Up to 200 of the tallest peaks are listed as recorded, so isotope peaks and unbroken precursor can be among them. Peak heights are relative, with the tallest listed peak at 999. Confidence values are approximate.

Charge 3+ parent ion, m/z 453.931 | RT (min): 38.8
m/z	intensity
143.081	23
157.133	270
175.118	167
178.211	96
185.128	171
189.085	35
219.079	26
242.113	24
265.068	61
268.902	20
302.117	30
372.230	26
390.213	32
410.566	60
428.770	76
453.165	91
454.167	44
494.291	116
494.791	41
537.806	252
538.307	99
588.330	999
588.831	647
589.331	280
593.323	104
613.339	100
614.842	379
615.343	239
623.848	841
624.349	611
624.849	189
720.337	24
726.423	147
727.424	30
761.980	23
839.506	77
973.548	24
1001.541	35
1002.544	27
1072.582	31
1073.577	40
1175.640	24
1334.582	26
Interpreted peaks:
a2: 157.133
y1: 175.118
b2: 185.128
int TS: 189.085
int SM: 219.079
y6(2+): 372.230
y7(2+): 428.770
y8(2+): 494.291
y8(2+)+i: 494.791
y9(2+): 537.806
y9(2+)+i: 538.307
y10(2+): 588.330
y10(2+)+i: 588.831
y10(2+)+2i: 589.331
y5-17: 613.339
y11-18(2+): 614.842
y11-18(2+)+i: 615.343
y11(2+): 623.848
y11(2+)+i: 624.349
y11(2+)+2i: 624.849
y6-17: 726.423
y6-17+i: 727.424
y7-17: 839.506
Leading candidate: IATSMLLGRLER [0.99]
Elemental formula: C58H106N18O17S
Calculated mass: 1358.7704 Da
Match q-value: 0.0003
Neutral mass: 1358.771 Da
Residues the ladder does not order: L7-E11

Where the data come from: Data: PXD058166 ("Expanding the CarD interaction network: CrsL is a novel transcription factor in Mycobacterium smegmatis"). Material from Mycolicibacterium smegmatis was analysed. Sample details: material: cells; genotype: wild type (untagged); time: stationary phase (24 h); medium: Middlebrook 7H9 with 0.2% glycerol and 0.05% Tween 80; extract: anti-FLAG immunoprecipitation eluate. The digest was prepared with trypsin. Spectra were acquired by HCD fragmentation; the instrument was Orbitrap Fusion Lumos.